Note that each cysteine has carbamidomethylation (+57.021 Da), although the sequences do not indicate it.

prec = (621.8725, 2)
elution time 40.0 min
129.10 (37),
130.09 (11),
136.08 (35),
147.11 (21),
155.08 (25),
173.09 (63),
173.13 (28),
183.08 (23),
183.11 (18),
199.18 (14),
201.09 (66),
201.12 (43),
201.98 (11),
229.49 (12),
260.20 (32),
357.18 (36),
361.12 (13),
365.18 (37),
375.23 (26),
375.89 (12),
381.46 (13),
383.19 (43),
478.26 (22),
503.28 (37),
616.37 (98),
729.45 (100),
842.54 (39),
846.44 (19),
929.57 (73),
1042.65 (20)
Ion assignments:
- 147.11: y1
- 260.20: y2
- 375.23: y3
- 503.28: y4
- 616.37: y5
- 729.45: y6
- 842.54: y7
- 929.57: y8
- 1042.65: y9
- 201.09: b2
- 129.10: y1-H2O
- 130.09: y1-NH3
- 183.08: b2-H2O
- 383.19: b4-H2O
- 173.09: a2
- 173.13: internal LS-CO
- 183.11: internal LS-H2O
- 201.12: internal LS
- 357.18: internal LQD
Matches:
* EALSLILQDLK 0.99
PTMs: none; Precursor mass error: +5.9 ppm; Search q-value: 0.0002; Measured neutral mass: 1241.730 Da

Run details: Experimental condition: organism: Plasmodium falciparum; strain: NF54; extract: streptavidin pull-down of biotinylated proteins; method: nanoLC-MS/MS Orbitrap Exploris 480 DDA positive mode. Proteins were proteolysed with trypsin. Method used for fragmentation: HCD.